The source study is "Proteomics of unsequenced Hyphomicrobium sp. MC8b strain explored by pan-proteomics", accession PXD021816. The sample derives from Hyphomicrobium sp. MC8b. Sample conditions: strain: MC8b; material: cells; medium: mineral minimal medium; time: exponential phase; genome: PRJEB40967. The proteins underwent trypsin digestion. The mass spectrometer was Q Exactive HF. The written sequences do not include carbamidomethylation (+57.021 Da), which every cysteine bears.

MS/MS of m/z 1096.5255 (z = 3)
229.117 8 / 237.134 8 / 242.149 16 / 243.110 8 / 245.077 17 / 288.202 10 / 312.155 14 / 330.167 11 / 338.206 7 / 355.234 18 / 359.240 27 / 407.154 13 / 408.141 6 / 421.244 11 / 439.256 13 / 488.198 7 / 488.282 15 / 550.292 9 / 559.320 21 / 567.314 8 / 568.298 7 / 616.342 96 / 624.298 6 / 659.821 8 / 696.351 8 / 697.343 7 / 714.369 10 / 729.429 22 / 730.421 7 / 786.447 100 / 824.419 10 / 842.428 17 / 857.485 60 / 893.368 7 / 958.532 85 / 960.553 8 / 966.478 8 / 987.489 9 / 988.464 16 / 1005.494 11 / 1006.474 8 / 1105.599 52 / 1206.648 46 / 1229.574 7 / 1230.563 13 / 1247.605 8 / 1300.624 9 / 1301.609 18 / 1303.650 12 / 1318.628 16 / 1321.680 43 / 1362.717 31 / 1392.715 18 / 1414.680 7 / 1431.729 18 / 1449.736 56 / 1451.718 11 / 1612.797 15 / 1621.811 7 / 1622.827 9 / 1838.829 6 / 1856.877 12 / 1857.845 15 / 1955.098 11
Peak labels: y8+ (786.447); y6+ (616.342); y10+ (958.532); y9+ (857.485); y15+ (1449.736); y11+ (1105.599); y12+ (1206.648); y13+ (1321.680); y3+ (359.240); y7+ (729.429); y5+ (559.320); b11-NH3+ (1301.609); y14+ (1392.715); b3+ (355.234); b7+ (842.428); int DE (245.077); b11+ (1318.628); b8-NH3+ (988.464); b2+ (242.149); y16+ (1612.797); y4+ (488.282); b4-NH3+ (439.256); int YGAD (407.154); b10-NH3+ (1230.563); y18+ (1856.877); b8+ (1005.494); b7-H2O+ (824.419); b6+ (714.369); y2+ (288.202); b11-H2O+ (1300.624); b8-H2O+ (987.489); b6-H2O+ (696.351); int ID (229.117); int NQ (243.110); b5-H2O+ (567.314); b10+ (1247.605); int TEEQ (488.198); b12-NH3+ (1414.680); b10-H2O+ (1229.574); b6-NH3+ (697.343); b5-NH3+ (568.298); b3-NH3+ (338.206); b15+ (1838.829); int DEY (408.141)
What it could be:
* QLLTEEQYNQAIDEYGADTFTAGIGAEAIR (prob. 99%)
Modifications: none
Elemental formula: C143H219N37O52
Theoretical neutral mass: 3286.5630 Da
Error: -2.5 ppm
Share of listed intensity explained: 82%
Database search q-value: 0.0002